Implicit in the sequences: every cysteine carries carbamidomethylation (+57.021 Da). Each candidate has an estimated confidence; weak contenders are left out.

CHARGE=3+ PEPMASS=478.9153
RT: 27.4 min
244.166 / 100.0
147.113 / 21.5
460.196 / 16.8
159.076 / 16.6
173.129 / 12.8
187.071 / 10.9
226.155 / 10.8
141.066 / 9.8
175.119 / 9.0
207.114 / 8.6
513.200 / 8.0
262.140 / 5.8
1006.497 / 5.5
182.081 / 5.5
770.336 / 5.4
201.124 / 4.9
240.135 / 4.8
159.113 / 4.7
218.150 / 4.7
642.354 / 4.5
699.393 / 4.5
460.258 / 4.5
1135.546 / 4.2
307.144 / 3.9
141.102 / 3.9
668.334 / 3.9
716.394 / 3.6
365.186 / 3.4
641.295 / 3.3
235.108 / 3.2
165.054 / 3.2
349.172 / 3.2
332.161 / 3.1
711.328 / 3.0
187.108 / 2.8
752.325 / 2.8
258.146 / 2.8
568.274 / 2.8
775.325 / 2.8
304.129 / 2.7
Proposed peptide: VSIESEEKEKEK
Match confidence: very likely
Formula: C60H103N15O25
Theoretical neutral mass: 1433.7250 Da
Mass error: -0.6 ppm
Share of listed intensity explained: 14%
Protein: Arginyl-tRNA--protein transferase 1 (Ate1, A0A8I6AL43)
Residues: 149-160
Neutral mass: 1433.724 Da
Stretches of unproven order: S5-E11
Fragment ions: 147.113 = y1 | 159.113 = a2 | 187.108 = b2 | 258.146 = y2-H2O | 568.274 = y9 2+ | 668.334 = y11 2+ | 1006.497 = y8 | 1135.546 = y9
Probable co-eluting peptide: GEEKPSM[+15.9949]Y, 2+, precursor 478.71. Ions: 182.081 = y1 | 187.071 = b2 | 513.200 = y4 | 641.295 = y5 | 770.336 = y6 | 775.325 = b7

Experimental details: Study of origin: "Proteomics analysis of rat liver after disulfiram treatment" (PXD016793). The sample was obtained from Rattus norvegicus. Experimental condition: strain: Sprague-Dawley; material: liver; treatment: disulfiram; dose: 100 mg/kg body weight; medium: standard diet; time: 12 weeks. The digesting enzyme was trypsin. Spectra were acquired by HCD fragmentation; the instrument was Q Exactive.